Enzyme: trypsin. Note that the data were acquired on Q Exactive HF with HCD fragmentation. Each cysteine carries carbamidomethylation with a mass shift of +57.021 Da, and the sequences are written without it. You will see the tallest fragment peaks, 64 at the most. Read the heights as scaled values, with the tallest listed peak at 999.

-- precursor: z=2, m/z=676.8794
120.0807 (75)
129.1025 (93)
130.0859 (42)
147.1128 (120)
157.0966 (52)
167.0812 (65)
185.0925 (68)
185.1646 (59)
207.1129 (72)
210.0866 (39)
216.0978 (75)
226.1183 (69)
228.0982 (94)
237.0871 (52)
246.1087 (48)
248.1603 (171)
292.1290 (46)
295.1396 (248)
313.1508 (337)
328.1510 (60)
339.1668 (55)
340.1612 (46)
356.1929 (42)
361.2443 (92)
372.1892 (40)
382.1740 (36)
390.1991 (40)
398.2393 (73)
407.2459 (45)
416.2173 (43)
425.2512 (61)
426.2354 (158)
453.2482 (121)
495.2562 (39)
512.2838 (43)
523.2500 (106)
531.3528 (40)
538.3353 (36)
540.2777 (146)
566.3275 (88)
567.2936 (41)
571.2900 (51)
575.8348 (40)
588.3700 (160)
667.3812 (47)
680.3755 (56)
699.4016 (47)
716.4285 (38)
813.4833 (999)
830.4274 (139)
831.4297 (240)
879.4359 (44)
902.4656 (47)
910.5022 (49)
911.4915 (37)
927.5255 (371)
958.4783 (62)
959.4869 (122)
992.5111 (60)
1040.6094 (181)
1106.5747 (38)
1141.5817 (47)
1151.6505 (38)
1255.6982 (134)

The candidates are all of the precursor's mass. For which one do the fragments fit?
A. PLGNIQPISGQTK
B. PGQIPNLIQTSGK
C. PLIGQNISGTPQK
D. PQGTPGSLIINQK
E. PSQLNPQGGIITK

E, which is PSQLNPQGGIITK. Count the b and y ions that match: 3 for A, 2 for B, 2 for C, 3 for D and 17 for E.

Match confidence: 99%
Peak identities: y(8)+ 813.4833; y(9)+ 927.5255; b(3)+ 313.1508; b(3)-H2O+ 295.1396; y(10)+ 1040.6094; y(2)+ 248.1603; y(6)+ 588.3700; b(4)+ 426.2354; b(5)+ 540.2777; y(12)+ 1255.6982; internal-QLNP 453.2482; y(1)+ 147.1128; b(5)-NH3+ 523.2500; y(1)-H2O+ 129.1025; y(3)+ 361.2443; internal-PQGGII 566.3275; internal-SQ 216.0978; y(8)-H2O++ 398.2393; internal-PQ 226.1183; b(2)+ 185.0925; b(2)-H2O+ 167.0812; b(10)+ 992.5111; a(2)+ 157.0966; y(9)-NH3+ 910.5022; y(7)-NH3+ 699.4016; internal-NPQ 340.1612; y(8)++ 407.2459; b(9)+ 879.4359; a(5)+ 512.2838; y(1)-NH3+ 130.0859; internal-QLN 356.1929; y(11)-H2O++ 575.8348; y(5)+ 531.3528; y(7)+ 716.4285; y(11)-NH3+ 1151.6505